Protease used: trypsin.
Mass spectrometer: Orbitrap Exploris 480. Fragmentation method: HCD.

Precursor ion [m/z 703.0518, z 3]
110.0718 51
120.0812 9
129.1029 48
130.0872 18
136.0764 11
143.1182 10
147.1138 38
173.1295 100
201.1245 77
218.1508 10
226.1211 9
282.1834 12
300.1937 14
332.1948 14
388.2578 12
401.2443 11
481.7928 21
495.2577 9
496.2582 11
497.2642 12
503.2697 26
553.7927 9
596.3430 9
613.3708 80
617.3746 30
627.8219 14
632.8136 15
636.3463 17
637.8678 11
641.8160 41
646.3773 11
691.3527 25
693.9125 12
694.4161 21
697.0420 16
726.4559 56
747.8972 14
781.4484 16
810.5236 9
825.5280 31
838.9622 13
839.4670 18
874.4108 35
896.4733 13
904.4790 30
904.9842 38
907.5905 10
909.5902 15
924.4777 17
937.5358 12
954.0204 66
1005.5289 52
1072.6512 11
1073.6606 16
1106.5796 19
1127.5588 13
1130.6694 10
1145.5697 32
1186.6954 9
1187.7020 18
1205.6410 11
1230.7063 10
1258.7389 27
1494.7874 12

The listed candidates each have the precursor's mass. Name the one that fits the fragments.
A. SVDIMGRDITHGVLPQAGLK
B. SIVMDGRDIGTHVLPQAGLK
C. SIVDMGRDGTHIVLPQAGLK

The answer is B. The b and y ion matches total 13 for A, 20 for B and 17 for C.

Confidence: firm
Peak identities:
147.1138 → y1
388.2578 → y4
613.3708 → y6
726.4559 → y7
825.5280 → y8
481.7928 → y9 2+
617.3746 → y12 2+
781.4484 → y15 2+
838.9622 → y16 2+
904.4790 → y17 2+
954.0204 → y18 2+
636.3463 → y18 3+
201.1245 → b2
300.1937 → b3
874.4108 → b8
1145.5697 → b11
641.8160 → b12 2+
691.3527 → b13 2+
1494.7874 → b14
747.8972 → b14 2+
924.4777 → b18 2+
129.1029 → y1-H2O
130.0872 → y1-NH3
596.3430 → y6-NH3
282.1834 → b3-H2O
1127.5588 → b11-H2O
632.8136 → b12-H2O 2+
173.1295 → a2
226.1211 → PQ internal
110.0718 → immonium H
839.4670 → y16 2+ iso1
904.9842 → y17 2+ iso1
Further peaks fit a co-eluting peptide: VTVTPEVELGAYK, charge 2, m/z 703.39; its peaks: b4 401.2443, y9 1005.5289, y10 1106.5796, y11 1205.6410